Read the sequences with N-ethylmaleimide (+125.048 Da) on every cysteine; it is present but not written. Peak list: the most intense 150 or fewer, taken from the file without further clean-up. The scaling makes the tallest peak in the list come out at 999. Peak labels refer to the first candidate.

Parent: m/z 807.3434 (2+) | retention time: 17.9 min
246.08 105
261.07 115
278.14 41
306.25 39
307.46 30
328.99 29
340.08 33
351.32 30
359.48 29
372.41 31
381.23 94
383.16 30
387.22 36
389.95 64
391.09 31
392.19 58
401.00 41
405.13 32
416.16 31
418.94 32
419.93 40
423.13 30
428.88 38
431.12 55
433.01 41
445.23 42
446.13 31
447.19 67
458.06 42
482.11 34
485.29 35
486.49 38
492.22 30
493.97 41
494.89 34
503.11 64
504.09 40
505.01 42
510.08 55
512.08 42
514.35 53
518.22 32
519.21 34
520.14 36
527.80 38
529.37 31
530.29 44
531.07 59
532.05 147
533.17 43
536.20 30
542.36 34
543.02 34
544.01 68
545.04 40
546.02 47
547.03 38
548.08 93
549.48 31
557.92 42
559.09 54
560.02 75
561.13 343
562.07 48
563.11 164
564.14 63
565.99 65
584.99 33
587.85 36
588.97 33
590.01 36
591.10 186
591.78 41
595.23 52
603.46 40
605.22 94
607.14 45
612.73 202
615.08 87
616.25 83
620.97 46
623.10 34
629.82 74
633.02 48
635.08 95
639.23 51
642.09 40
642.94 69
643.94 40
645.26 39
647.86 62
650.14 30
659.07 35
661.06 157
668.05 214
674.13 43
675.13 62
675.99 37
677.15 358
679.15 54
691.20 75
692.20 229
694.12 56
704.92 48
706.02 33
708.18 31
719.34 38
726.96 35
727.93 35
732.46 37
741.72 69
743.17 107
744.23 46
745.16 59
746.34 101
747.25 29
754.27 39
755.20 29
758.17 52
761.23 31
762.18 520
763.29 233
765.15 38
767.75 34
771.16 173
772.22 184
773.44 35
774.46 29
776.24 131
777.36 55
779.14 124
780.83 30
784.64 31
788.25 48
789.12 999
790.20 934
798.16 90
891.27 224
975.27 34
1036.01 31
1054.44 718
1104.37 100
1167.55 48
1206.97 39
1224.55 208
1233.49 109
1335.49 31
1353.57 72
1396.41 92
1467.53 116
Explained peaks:
mz,ion
381.23,y3
639.23,y5
776.24,y6
891.27,y7
1054.44,y8
1167.55,y9
1224.55,y10
612.73,y10^2+
1353.57,y11
677.15,y11^2+
261.07,b2
447.19,b4
975.27,b8
1104.37,b9
1233.49,b10
1396.41,b11
1467.53,b12
492.22,y4-H2O
798.16,precursor-H2O^2+
777.36,y6 isotope
Call: MEEGIYDHEEYAK (prob. 99%)
Precursor error: +0.4 ppm
Matched intensity: 23%
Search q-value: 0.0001
Neutral mass: 1612.672 Da
Residues the ladder does not order: M1-E2

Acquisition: The digesting enzyme was trypsin. Fragmentation by CID; spectra measured on Orbitrap Fusion Lumos. Fragment tolerance: 0.5 m/z.